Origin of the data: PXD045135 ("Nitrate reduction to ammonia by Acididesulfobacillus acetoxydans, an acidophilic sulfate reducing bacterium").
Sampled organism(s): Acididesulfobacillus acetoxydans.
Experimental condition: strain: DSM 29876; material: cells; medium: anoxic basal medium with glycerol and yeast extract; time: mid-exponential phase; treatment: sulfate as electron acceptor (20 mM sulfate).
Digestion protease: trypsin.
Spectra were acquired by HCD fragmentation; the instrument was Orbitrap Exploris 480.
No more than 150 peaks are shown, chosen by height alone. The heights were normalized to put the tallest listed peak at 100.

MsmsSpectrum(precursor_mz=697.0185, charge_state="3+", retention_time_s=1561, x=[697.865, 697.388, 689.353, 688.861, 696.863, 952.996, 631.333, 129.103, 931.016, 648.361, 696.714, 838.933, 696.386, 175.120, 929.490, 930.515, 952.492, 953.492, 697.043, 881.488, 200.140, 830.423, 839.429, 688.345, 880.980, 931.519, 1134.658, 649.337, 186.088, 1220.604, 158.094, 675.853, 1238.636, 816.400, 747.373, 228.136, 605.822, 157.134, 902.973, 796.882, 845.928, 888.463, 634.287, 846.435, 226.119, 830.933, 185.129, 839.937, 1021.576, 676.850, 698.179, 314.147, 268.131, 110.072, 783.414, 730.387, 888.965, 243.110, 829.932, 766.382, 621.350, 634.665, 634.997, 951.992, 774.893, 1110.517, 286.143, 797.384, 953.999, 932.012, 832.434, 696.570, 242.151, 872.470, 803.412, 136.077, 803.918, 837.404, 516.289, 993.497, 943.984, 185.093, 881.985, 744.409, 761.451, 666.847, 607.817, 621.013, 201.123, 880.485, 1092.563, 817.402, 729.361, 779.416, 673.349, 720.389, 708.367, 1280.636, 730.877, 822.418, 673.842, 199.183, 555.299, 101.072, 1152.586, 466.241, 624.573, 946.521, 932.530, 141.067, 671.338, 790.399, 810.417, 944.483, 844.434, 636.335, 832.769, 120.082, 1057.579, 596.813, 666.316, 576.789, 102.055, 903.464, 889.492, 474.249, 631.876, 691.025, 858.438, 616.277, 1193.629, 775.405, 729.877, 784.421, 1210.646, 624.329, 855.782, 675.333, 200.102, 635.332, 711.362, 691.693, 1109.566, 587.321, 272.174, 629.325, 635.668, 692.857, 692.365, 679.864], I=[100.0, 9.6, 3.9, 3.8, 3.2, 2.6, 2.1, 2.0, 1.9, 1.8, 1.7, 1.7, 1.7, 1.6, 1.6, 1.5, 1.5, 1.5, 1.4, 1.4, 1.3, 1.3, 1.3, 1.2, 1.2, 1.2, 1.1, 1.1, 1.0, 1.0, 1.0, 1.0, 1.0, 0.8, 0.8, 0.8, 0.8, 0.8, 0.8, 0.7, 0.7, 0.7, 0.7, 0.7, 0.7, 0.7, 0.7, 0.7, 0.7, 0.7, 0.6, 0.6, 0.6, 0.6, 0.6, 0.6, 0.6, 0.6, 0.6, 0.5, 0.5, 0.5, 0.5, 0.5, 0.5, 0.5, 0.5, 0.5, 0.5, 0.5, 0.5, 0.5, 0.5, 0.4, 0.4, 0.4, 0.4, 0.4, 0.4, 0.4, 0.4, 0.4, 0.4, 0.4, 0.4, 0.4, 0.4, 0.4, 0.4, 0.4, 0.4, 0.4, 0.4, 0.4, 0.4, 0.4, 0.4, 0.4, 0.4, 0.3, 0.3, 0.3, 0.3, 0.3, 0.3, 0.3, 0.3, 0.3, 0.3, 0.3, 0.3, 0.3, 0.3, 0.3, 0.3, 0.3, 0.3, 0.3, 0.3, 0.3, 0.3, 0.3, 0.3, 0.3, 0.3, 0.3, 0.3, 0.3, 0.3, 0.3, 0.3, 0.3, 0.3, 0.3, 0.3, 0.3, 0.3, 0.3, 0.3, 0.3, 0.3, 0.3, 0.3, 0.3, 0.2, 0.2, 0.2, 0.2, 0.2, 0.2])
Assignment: NAGAVQQDFTKLQGDLNNR (confidence 90%)
Modified residues: none; Monoisotopic mass: 2088.0348 Da; Precursor mass error: -0.6 ppm; Intensity explained: 13%; Bond coverage: 12 of 18; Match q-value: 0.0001; Organism: Acididesulfobacillus acetoxydans
Fragment matches:
952.996	y17++ M+1
838.933	y14++
175.120	y1
929.490	y8
952.492	y17++
953.492	y17++ M+2
830.423	y14-NH3++
839.429	y14++ M+1
688.345	y6
186.088	b2
158.094	a2
816.400	y7
228.136	internal GAV
888.463	y15++
839.937	y14++ M+2
314.147	b4
888.965	y15++ M+1
243.110	b3
829.932	y14-H2O++
766.382	y13-NH3++
774.893	y13++
286.143	internal GDL
953.999	y17++ M+3
516.289	y4
943.984	y17-NH3++
817.402	y7 M+1
101.072	imm. Q
944.483	y17-NH3++ M+1
120.082	imm. F
1057.579	y9
691.025	prec-H2O+++
729.877	b14++
200.102	internal AGA
635.332	y17+++
635.668	y17+++ M+1
692.857	b13-NH3++
692.365	b13-H2O++